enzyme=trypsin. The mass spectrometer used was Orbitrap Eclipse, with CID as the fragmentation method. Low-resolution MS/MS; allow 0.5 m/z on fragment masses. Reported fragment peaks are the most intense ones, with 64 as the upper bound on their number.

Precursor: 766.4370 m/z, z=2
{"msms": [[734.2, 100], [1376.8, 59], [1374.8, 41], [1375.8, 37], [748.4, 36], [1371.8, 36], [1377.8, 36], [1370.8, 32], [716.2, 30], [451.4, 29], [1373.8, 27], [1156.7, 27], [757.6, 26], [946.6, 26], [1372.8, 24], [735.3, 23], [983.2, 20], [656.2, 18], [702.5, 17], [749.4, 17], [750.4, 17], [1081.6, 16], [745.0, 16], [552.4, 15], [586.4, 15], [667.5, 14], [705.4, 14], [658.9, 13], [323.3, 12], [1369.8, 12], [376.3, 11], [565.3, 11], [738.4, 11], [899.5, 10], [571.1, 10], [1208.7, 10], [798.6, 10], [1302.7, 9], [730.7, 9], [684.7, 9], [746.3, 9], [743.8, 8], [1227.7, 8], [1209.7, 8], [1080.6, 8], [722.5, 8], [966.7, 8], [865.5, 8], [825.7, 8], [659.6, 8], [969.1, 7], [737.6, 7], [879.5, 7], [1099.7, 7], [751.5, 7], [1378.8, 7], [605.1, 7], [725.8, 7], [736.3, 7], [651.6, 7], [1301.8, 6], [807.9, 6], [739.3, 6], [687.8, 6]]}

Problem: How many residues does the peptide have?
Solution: A total of 9 residues.

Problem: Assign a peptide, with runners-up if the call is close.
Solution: [+304.2071]-AGSLTMSEK[+304.2071]
How sure: 0.99

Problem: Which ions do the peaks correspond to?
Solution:
451.4	y1
667.5	y3
798.6	y4
899.5	y5
1099.7	y7
1156.7	y8
376.3	b1
734.2	b5
865.5	b6
1081.6	b8
757.6	p-18^2
735.3	b5 isotope